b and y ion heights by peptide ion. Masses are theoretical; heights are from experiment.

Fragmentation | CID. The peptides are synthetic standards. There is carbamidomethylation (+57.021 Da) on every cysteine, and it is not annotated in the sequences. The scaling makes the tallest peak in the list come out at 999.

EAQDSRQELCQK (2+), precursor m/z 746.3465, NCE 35
275.171/81 y2
435.202/324 y3
444.173/54 b4
524.764/999 y8++
529.249/27 b9++
531.205/54 b5
548.286/405 y4
582.277/108 y9++
609.264/54 b10++
646.307/189 y10++
673.294/81 b11++
677.329/108 y5
681.825/459 y11++
687.306/135 b6
805.387/81 y6
815.364/135 b7
944.407/621 b8
961.488/54 y7
1048.520/513 y8
1057.491/702 b9
1163.547/135 y9
1217.521/432 b10
1345.580/297 b11

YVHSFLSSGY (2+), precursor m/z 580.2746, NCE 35
182.081/310 y1
239.103/480 y2
263.139/20 b2
326.135/270 y3
400.198/70 b3
413.167/440 y4
461.227/30 b8++
487.230/50 b4
489.738/190 b9++
526.251/130 y5
634.298/130 b5
673.319/30 y6
747.382/999 b6
760.351/60 y7
834.414/559 b7
897.410/60 y8
921.446/320 b8
978.468/480 b9
996.479/20 y9

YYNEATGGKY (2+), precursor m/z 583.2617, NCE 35
182.081/70 y1
310.176/40 y2
327.134/240 b2
367.198/40 y3
424.219/200 y4
441.177/70 b3
492.725/120 b9++
501.730/30 y9++
525.267/280 y5
570.219/100 b4
596.304/240 y6
641.257/100 b5
725.346/240 y7
742.304/90 b6
799.326/20 b7
839.389/999 y8
856.347/50 b8
984.442/220 b9
1002.453/80 y9

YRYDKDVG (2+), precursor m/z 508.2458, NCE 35
175.108/40 y2
320.172/40 b2
363.682/40 b5++
418.230/40 y4
421.196/470 b6++
470.730/999 b7++
483.235/10 b3
598.262/130 b4
696.320/20 y6
726.357/210 b5
841.384/180 b6

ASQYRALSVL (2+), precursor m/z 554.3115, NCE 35
159.076/30 b2
231.170/70 y2
318.202/120 y3
431.286/190 y4
439.230/60 b8++
450.198/10 b4
475.277/330 y8++
488.764/999 b9++
502.324/40 y5
518.793/20 y9++
606.299/60 b5
658.425/40 y6
677.337/30 b6
790.421/470 b7
821.488/50 y7
877.453/180 b8
976.521/130 b9

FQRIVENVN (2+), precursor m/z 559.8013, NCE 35
232.129/50 y2
276.134/40 b2
346.172/50 y3
422.238/20 y7++
432.235/50 b3
444.240/150 b7++
475.215/140 y4
486.267/20 y8++
493.775/999 b8++
545.319/110 b4
574.283/30 y5
644.388/250 b5
687.367/30 y6
773.430/170 b6
843.468/50 y7
887.473/160 b7
986.542/360 b8

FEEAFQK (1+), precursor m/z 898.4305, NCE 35
275.171/130 y2
277.118/200 b2
406.161/260 b3
422.240/519 y3
477.198/500 b4
493.277/709 y4
622.320/999 y5
624.266/440 b5
751.362/90 y6
752.325/350 b6

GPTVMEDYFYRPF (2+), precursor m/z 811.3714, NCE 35
256.129/20 b3
263.139/350 y2
355.198/20 b4
419.240/260 y3
486.238/40 b5
504.235/20 y7++
568.756/20 y8++
582.303/330 y4
615.281/60 b6
634.276/20 y9++
680.306/999 b11++
683.810/20 y10++
728.832/110 b12++
729.372/490 y5
730.308/260 b7
734.334/70 y11++
782.861/50 y12++
892.435/160 y6
893.371/180 b8
1007.462/190 y7
1040.439/150 b9
1136.505/230 y8
1203.503/210 b10
1267.545/220 y9
1359.604/919 b11
1366.614/20 y10

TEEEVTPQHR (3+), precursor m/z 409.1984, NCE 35
231.098/321 b2
269.148/250 y4++
312.178/71 y2
319.672/71 y5++
360.140/54 b3
369.206/89 y6++
433.728/89 y7++
489.183/642 b4
498.249/999 y8++
537.289/214 y4
562.770/89 y9++
588.251/71 b5
638.337/36 y5

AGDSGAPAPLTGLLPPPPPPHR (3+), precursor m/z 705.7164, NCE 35
244.093/10 b3
253.645/20 y4++
302.172/40 y5++
331.125/30 b4
350.698/110 y6++
388.146/20 b5
399.224/80 y7++
409.231/10 y3
447.751/889 y8++
459.183/170 b6
504.293/50 y9++
506.283/40 y4
556.236/20 b7
560.835/20 y10++
589.346/30 y11++
603.336/90 y5
627.273/40 b8
639.870/60 y12++
696.411/360 y13++
700.389/50 y6
724.326/10 b9
744.938/70 y14++
780.456/10 y15++
797.442/80 y7
828.983/999 y16++
837.410/20 b10
864.501/130 y17++
893.012/160 y18++
894.494/360 y8
936.528/90 y19++
971.015/20 b21++
994.042/50 y20++
995.479/60 b12
1007.578/20 y9
1022.552/10 y21++
1108.563/100 b13
1221.647/380 b14

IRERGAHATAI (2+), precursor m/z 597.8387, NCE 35
270.192/20 b2
399.235/50 b3
410.730/50 b7++
446.249/40 b8++
496.773/50 b9++
512.283/20 y5
532.291/290 b10++
541.297/999 y10++
555.336/40 b4
583.320/20 y6
683.395/20 b6
796.442/60 y8
820.454/10 b7
925.485/70 y9

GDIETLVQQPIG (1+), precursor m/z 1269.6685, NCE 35
414.235/20 y4
516.230/10 b5
542.293/40 y5
629.314/100 b6
641.362/30 y6
728.383/290 b7
754.446/20 y7
855.493/50 y8
856.441/220 b8
984.500/999 b9
1081.552/30 b10
1194.636/250 b11

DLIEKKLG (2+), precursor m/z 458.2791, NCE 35
189.123/120 y2
229.118/490 b2
300.174/30 b5++
317.218/150 y3
342.202/140 b3
344.224/999 y6++
364.221/30 b6++
400.766/719 y7++
420.763/360 b7++
445.313/360 y4
471.245/90 b4
574.356/719 y5
599.340/20 b5
687.440/659 y6
727.435/180 b6

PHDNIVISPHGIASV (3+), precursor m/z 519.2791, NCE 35
205.118/60 y2
276.155/30 y3
289.140/20 b5++
338.674/250 b6++
340.690/20 y7++
384.206/70 y8++
395.216/120 b7++
438.732/110 b8++
440.748/170 y9++
446.261/10 y5
464.189/20 b4
487.259/20 b9++
490.282/40 y10++
577.273/260 b5
583.320/20 y6
584.299/20 b11++
603.846/10 y12++
640.841/280 b12++
676.341/789 b6
680.373/120 y7
719.875/999 b14++
729.889/20 y14++
767.405/160 y8
789.425/60 b7
880.489/200 y9